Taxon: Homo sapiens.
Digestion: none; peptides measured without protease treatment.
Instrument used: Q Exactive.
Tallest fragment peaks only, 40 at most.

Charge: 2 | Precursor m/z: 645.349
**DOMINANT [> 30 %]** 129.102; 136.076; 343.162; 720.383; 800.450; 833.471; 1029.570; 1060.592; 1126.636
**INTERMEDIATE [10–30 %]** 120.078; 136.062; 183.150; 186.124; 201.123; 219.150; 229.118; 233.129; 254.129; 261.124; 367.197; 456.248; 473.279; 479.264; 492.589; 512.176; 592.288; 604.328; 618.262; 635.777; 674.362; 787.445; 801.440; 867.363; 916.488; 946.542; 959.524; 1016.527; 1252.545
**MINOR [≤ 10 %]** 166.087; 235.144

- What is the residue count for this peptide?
  The peptide is 11 residues long.

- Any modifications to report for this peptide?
  Nope.

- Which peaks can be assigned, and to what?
  367.197  y3+ +GKY
674.362  y6+ +HGI
787.445  y7+ +L
916.488  y8+ +E
1029.570  y9+ +I
261.124  b2+ +YP
233.129  a2+
136.076  immonium Y

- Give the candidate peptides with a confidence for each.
  YPIELHGIGKY
Estimated probability: 0.99

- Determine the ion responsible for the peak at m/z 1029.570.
  Peak m/z 1029.570 -> y9+: the last 9 residues (IELHGIGKY), charge 1+.